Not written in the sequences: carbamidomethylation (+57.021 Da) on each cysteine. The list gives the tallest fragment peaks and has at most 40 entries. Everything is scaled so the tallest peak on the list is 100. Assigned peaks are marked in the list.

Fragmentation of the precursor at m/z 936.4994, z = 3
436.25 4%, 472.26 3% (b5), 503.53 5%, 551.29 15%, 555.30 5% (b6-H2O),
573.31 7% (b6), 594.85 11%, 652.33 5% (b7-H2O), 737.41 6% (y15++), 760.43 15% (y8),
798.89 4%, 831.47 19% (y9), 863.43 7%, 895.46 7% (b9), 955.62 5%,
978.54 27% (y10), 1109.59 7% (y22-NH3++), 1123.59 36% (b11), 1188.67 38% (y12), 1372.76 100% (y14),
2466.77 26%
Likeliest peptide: APVGFTPPQLDPNTPSPIFAGSTGGLLR (fairly high)
Modifications: none
Error: +3.9 ppm
Explained intensity: 78%
Bonds covered: 10 of 27
Termini: one end was not made by the enzyme

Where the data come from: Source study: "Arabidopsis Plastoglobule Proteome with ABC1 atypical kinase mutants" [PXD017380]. organism=Arabidopsis thaliana. Sample conditions: strain: Col-0; time: 2.5 weeks growth; medium: soil, 16 hour photoperiod. enzyme=trypsin. Mass spectrometer used: Q Exactive.